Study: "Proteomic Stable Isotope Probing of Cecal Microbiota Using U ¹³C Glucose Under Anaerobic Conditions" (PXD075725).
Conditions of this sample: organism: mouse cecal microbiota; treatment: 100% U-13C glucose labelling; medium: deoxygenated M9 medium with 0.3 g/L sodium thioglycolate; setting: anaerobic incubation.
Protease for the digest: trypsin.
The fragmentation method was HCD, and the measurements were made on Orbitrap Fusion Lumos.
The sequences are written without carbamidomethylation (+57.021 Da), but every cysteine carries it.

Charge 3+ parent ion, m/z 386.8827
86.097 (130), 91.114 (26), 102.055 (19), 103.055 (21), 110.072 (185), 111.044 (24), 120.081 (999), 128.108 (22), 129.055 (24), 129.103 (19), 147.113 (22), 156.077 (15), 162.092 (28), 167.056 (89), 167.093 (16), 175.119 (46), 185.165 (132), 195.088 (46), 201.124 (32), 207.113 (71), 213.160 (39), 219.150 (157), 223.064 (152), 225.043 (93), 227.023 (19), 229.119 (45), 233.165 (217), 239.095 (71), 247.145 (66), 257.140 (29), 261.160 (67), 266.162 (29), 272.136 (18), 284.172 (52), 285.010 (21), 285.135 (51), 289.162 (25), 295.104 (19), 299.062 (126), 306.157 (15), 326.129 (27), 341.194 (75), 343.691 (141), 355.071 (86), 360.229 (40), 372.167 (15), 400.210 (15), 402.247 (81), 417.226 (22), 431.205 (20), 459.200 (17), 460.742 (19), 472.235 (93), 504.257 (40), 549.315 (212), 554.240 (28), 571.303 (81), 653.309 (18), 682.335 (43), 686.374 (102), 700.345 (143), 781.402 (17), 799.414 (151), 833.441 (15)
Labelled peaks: imm(L/I) = 86.097, imm(E) = 102.055, imm(H) = 110.072, imm(F) = 120.081, y1-H2O = 129.103, y1 = 147.113, int GH-CO = 167.093, int IV-CO = 185.165, int GH = 195.088, int VE-CO = 201.124, int IV = 213.160, a2 = 219.150, int VE = 229.119, int FI-CO = 233.165, b2 = 247.145, int FI = 261.160, y2-H2O = 266.162, y2 = 284.172, int MGH = 326.129, y3 = 341.194, b3 = 360.229, y7++ = 400.210, y4 = 472.235, y5 = 571.303, y6-H2O = 682.335, y6 = 700.345, y7-H2O = 781.402, y7 = 799.414
Candidate: VFIVEVMGHK
Certainty: 99%
Formula: C54H87N13O13S
Theoretical neutral mass: 1157.6267 Da
Matched intensity: 62%
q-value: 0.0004
Neutral mass: 1157.626 Da
Residues whose order the peaks leave open: V1-F2
Further peaks fit a co-eluting peptide: FSSFHFLNR (3+), giving y1 = 175.119, y2 = 289.162, y3 = 402.247, y4 = 549.315, y5 = 686.374, y6 = 833.441